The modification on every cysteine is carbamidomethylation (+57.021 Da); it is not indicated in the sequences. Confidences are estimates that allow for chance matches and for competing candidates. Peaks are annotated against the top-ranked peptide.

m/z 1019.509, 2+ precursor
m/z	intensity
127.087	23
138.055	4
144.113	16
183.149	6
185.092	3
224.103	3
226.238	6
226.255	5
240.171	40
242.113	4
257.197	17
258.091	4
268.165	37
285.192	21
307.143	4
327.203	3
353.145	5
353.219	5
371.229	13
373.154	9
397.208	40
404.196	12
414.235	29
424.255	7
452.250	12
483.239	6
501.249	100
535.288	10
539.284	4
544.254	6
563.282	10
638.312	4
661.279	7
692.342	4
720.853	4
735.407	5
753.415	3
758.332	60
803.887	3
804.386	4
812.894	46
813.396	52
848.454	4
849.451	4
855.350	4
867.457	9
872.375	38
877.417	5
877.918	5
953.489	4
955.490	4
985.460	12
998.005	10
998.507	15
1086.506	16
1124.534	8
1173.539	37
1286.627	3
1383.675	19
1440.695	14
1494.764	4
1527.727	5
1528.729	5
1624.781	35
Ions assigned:
y2 307.14
y3 404.20
y4 501.25
y5 661.28
y6 758.33
y7 872.38
y8 985.46
y9 1086.51
y10 1173.54
y11 1286.63
y12 1383.68
y12++ 692.34
y13 1440.70
y13++ 720.85
y14 1527.73
y15 1624.78
y15++ 812.89
y16++ 877.42
b2 285.19
b3 414.24
y4-H2O 483.24
y7-NH3 855.35
y15-H2O++ 803.89
y15-NH3++ 804.39
b2-NH3 268.17
b3-NH3 397.21
b6-NH3 638.31
b8-NH3 848.45
a1 144.11
a2 257.20
internal-PS 185.09
internal-PSG-H2O 224.10
internal-PSG 242.11
internal-PC 258.09
internal-PSGPI 452.25
internal-PSGPIS 539.28
y15++ M+1 813.40
b8-NH3 M+1 849.45
y16++ M+1 877.92
y14 M+1 1528.73
Best hit: K(carb)LEPSGPISTINPCPPCK
Chance of being right: 0.90
Could also be: none in contention
Elemental formula: C87H144N24O28S2
Monoisotopic mass: 2037.0023 Da
Neutral mass: 2037.003 Da

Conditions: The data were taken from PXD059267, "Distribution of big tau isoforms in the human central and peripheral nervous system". The sample was taken from Homo sapiens. The study maps the distribution of big tau, a longer tau isoform containing exon 4a-long of MAPT, across human central and peripheral nervous tissues by mass spectrometry. These runs analyse tryptic digests of human spinal cord, sciatic nerve and brain tissue to confirm the big tau sequence. enzyme=trypsin. Acquired on Orbitrap Exploris 480 with HCD.